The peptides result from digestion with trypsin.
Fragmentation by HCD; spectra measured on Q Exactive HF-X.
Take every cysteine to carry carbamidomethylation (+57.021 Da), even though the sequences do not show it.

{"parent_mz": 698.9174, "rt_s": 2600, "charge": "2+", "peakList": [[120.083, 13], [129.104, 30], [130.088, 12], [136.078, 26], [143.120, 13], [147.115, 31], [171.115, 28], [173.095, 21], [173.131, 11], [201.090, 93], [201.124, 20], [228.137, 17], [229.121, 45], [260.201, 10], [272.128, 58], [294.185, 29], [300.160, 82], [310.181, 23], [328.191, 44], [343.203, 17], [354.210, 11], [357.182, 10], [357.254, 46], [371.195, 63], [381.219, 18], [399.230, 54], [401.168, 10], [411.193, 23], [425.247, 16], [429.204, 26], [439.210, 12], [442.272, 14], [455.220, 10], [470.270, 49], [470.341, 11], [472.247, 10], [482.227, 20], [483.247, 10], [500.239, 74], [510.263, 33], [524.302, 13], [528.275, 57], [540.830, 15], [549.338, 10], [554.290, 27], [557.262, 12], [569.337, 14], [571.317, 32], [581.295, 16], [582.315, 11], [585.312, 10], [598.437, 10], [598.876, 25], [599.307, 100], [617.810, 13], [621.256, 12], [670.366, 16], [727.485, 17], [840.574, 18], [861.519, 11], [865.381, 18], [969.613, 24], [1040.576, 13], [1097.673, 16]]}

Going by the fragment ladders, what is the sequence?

Charge 2+ and m/z 698.9174 put the neutral mass of the precursor at 1395.820 Da.

y series | from C-terminus | start H2O + H+ (19.018):
y1 147.115: +128.097 = K
y2 260.201: +113.086 = L/I
y3 357.254: +97.053 = P
y4 470.341: +113.087 = L/I
y5 598.437: +128.096 = K
y6 727.485: +129.048 = E
y7 840.574: +113.089 = L/I
y8 969.613: +129.039 = E
y9 1097.673: +128.060 = Q
How far from the last y ion to MH+? 299.15 = tentatively L/I + W, order unknown

b-ion series, N-terminus onward, starting at 1.007 (a proton):
b2 201.090: +200.083 = tentatively A + E, order unknown
b3 300.160: +99.070 = V
b5 557.262: +257.102 = tentatively A + W, or C(+57.02) + P, or E + Q, order unknown
b ion 1040.576: +483.314 = an unresolved gap
Subtract the last b ion from the whole peptide (MH+, less water): 338.24 = an unresolved gap

What the steps support is <200.083>VQELEKLPLK; they leave the rest open. L stands for leucine or isoleucine, which have the same mass.

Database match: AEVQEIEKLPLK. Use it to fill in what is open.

200.083 = AE (calculated 200.080)
The whole peptide comes to 1395.797 Da, against 1395.820 measured.

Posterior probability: 0.99
Fragment ions: 201.090 is b_2+; 300.160 is b_3+; 500.239 is internal-QEIE; 371.195 is internal-QEI; 470.270 is internal-VQEI; 357.254 is y_3+; 147.115 is y_1+; 129.104 is y_1-H2O+; 598.876 is y_10++; 969.613 is y_8+; 411.193 is b_4-NH3+; 173.095 is a_2+; 840.574 is y_7+; 727.485 is y_6+; 1097.673 is y_9+; 540.830 is y_9-NH3++; 1040.576 is b_9+; 130.088 is y_1-NH3+; 557.262 is b_5+; 470.341 is y_4+; 260.201 is y_2+; 549.338 is y_9++; 357.182 is internal-EVQ; 598.437 is y_5+